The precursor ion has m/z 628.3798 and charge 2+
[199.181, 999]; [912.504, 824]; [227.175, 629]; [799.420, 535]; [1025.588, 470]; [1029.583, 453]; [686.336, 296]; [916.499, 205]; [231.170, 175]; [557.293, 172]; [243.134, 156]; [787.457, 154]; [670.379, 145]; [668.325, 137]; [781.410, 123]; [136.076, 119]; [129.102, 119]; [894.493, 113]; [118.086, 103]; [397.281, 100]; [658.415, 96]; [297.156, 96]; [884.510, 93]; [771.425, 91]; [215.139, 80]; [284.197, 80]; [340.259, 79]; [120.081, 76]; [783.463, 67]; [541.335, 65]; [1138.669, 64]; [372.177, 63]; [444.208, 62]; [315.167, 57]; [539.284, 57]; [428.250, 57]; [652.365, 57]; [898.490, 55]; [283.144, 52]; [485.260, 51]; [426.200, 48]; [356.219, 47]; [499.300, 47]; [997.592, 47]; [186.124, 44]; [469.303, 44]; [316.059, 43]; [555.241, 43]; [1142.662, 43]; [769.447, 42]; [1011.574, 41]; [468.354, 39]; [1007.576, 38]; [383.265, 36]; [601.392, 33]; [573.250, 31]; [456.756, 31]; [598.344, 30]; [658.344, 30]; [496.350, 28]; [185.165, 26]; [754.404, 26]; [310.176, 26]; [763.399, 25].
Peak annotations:
118.086,y1
186.124,internal GK
199.181,a2
215.139,internal LE-CO
227.175,b2
231.170,y2
243.134,internal LE
297.156,internal EGK-H2O
315.167,internal EGK
340.259,b3
356.219,internal ILE
372.177,internal LEE
428.250,internal GKEI
444.208,internal EEGK
456.756,b8²⁺
469.303,b4
485.260,internal ILEE
598.344,b5
601.392,y5
658.415,y6
769.447,y7-H2O
783.463,b7
787.457,y7
884.510,a8
894.493,b8-H2O
898.490,y8-H2O
912.504,b8
916.499,y8
997.592,a9
1007.576,b9-H2O
1011.574,y9-H2O
1025.588,b9
1029.583,y9
1138.669,b10
1142.662,y10
Possible sequences: {"IILEEGKEILV": "99%"}
Precursor mass error: +1.2 ppm; Share of listed intensity explained: 68%; Cleavages seen: 10 of 10; Protein match: Cofilin-1 (CFL1, P23528); Protein's organism: Homo sapiens; Observed mass: 1254.745 Da

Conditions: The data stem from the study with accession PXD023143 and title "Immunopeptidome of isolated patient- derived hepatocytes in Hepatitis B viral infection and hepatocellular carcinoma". Sample from Homo sapiens. Sample details: extract: HLA-I bound peptides (immunoprecipitation). The peptides were analyzed without enzymatic digestion. Instrument = Orbitrap Fusion Lumos; fragmentation = HCD.